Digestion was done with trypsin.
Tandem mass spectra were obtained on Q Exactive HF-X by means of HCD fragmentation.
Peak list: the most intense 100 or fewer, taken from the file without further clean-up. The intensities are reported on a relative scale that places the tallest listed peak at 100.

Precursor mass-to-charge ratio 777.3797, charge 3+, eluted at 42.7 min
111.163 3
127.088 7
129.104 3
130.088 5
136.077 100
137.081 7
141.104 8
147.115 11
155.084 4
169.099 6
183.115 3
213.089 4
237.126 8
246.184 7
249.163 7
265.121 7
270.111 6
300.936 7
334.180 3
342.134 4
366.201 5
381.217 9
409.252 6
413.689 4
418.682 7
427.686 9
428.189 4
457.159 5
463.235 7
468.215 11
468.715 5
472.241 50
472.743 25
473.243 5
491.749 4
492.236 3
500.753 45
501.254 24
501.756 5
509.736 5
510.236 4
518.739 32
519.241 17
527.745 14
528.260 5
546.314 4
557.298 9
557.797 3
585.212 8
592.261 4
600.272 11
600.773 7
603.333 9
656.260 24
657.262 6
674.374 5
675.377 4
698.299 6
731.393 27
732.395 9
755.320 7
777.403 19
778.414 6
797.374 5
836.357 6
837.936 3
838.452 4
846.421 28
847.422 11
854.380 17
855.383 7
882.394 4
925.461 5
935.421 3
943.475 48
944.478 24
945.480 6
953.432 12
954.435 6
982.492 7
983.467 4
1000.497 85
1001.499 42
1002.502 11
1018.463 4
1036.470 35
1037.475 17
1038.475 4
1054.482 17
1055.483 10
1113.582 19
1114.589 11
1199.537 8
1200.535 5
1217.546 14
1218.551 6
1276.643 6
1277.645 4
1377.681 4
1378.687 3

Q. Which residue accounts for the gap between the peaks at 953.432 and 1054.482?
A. A residue mass of 101.048, that of threonine (T), matches the observed gap of 101.050.

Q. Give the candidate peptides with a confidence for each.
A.
1. APEDDQPTVTYIGPN[Deamidated]GAGHYVK, 0.98

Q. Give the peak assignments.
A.
m/z 127.088: int. GP-CO
m/z 129.104: y1-H2O
m/z 130.088: y1-NH3
m/z 136.077: immonium Y
m/z 137.081: immonium Y isotope
m/z 141.104: a2
m/z 147.115: y1
m/z 155.084: int. GP
m/z 169.099: b2
m/z 213.089: int. PN[Deamidated]
m/z 237.126: int. TY-CO
m/z 246.184: y2
m/z 265.121: int. TY
m/z 270.111: int. GPN[Deamidated]
m/z 334.180: int. YIG
m/z 342.134: int. PED
m/z 366.201: y7^2+
m/z 409.252: y3
m/z 457.159: int. PEDD
m/z 472.241: y9^2+
m/z 472.743: y9^2+ isotope
m/z 473.243: y9^2+ 2nd isotope
m/z 492.236: y10-NH3^2+
m/z 500.753: y10^2+
m/z 501.254: y10^2+ isotope
m/z 501.756: y10^2+ 2nd isotope
m/z 546.314: y4
m/z 557.298: y11^2+
m/z 557.797: y11^2+ isotope
m/z 603.333: y5
m/z 656.260: b6
m/z 657.262: b6 isotope
m/z 674.374: y6
m/z 675.377: int. PTVTYI
m/z 731.393: y7
m/z 732.395: y7 isotope
m/z 836.357: b8-H2O
m/z 837.936: y16^2+
m/z 846.421: y8
m/z 847.422: y8 isotope
m/z 935.421: b9-H2O
m/z 943.475: y9
m/z 944.478: y9 isotope
m/z 945.480: y9 2nd isotope
m/z 953.432: b9
m/z 954.435: b9 isotope
m/z 983.467: y10-NH3
m/z 1000.497: y10
m/z 1001.499: y10 isotope
m/z 1002.502: y10 2nd isotope
m/z 1036.470: b10-H2O
m/z 1037.475: b10-H2O isotope
m/z 1038.475: b10-H2O 2nd isotope
m/z 1054.482: b10
m/z 1055.483: b10 isotope
m/z 1113.582: y11
m/z 1114.589: y11 isotope
m/z 1199.537: b11-H2O
m/z 1200.535: b11-H2O isotope
m/z 1217.546: b11
m/z 1218.551: b11 isotope
m/z 1276.643: y12
m/z 1277.645: y12 isotope